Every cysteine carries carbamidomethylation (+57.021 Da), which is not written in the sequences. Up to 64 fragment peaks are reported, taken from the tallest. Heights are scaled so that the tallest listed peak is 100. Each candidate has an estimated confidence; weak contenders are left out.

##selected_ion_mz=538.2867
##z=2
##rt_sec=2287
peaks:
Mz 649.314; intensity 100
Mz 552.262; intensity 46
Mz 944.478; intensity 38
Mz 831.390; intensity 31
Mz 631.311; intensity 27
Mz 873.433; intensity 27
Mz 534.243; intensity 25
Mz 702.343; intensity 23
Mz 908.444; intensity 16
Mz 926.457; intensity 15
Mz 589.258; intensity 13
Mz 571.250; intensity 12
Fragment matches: y5 at 552.262; y6 +P at 649.314; b8 at 831.390; b9 +I at 944.478; y5-H2O at 534.243; y6-H2O at 631.311; y8-H2O at 873.433; b9-H2O at 926.457
Proposed peptides:
1. LAELPPGEII and an aluminium ion in place of three protons (+23.958 Da), position not fixed by the fragments	0.40
Neutral mass: 1074.559 Da

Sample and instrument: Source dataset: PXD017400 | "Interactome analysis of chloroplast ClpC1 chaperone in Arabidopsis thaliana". The sample is from Arabidopsis thaliana. Sample conditions: material: rosette leaf, StrepTactin affinity eluate. Digest: trypsin. The instrument was Q Exactive.